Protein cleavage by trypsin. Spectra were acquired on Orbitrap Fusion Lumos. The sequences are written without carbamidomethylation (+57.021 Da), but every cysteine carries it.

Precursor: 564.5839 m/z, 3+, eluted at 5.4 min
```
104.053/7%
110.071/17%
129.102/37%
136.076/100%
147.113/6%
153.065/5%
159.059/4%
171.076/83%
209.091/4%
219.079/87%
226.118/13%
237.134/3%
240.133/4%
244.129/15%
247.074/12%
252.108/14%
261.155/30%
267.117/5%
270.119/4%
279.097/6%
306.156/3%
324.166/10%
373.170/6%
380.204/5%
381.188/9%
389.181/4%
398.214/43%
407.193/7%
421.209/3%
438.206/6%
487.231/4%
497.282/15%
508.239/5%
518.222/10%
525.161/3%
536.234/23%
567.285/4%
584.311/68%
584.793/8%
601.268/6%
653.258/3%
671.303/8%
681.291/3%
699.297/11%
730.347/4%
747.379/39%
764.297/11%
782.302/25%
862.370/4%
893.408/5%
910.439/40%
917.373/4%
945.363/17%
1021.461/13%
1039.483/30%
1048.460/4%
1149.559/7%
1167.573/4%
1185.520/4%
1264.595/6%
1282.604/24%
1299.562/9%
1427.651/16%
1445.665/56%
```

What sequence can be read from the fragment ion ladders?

The neutral mass of the precursor (m/z 564.5839, 3+) is 1690.730 Da.

We read the y series from the C-terminus, starting from water plus a proton (19.018):
y1 147.113: +128.095 = K
y2 261.155: +114.042 = N
y3 398.214: +137.059 = H
y4 497.282: +99.068 = V
y5 584.311: +87.029 = S
y6 747.379: +163.068 = Y
y7 910.439: +163.060 = Y
y8 1039.483: +129.044 = E
y9 1167.573: +128.090 = K
y10 1282.604: +115.031 = D
y11 1445.665: +163.061 = Y
MH+ - last y ion: 246.07 = a gap (could be D + M, in either order)

b-ion series, N-terminus onward, starting at 1.007 (a proton):
b2 247.074: +246.067 = a gap (could be D + M, in either order)
b4 525.161: +278.087 = a gap (could be D + Y, or M + M(+15.99), in either order)
b5 653.258: +128.097 = K
b6 782.302: +129.044 = E
b7 945.363: +163.061 = Y

The steps fix <gap 246.067>YDKEYYSVHNK, where a mass stands for residues that they leave open.

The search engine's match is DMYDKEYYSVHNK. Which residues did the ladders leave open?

DM accounts for the 246.067 gap (calc. 246.067).
The whole peptide comes to 1690.730 Da, against 1690.730 measured.

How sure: very high, 99%
Peak annotations: 104.05 [Imm-M] | 110.07 [Imm-H] | 129.10 [y_1-H2O] | 136.08 [Imm-Y] | 147.11 [y_1] | 219.08 [a_2] | 237.13 [VH internal] | 244.13 [y_2-NH3] | 247.07 [b_2] | 252.11 [HN internal] | 261.16 [y_2] | 279.10 [YD internal] | 306.16 [SVH-H2O internal] | 324.17 [SVH internal] | 373.17 [DKE internal] | 380.20 [y_3-H2O] | 381.19 [y_3-NH3] | 398.21 [y_3] | 407.19 [YDK internal] | 421.21 [KEY internal] | 438.21 [SVHN internal] | 487.23 [YSVH internal] | 497.28 [y_4] | 525.16 [b_4] | 536.23 [YDKE internal] | 567.29 [y_5-NH3] | 584.31 [y_5] | 653.26 [b_5] | 730.35 [y_6-NH3] | 747.38 [y_6] | 764.30 [b_6-H2O] | 782.30 [b_6] | 893.41 [y_7-NH3] | 910.44 [y_7] | 917.37 [a_7] | 945.36 [b_7] | 1039.48 [y_8] | 1149.56 [y_9-H2O] | 1167.57 [y_9] | 1264.60 [y_10-H2O] | 1282.60 [y_10] | 1427.65 [y_11-H2O] | 1445.67 [y_11]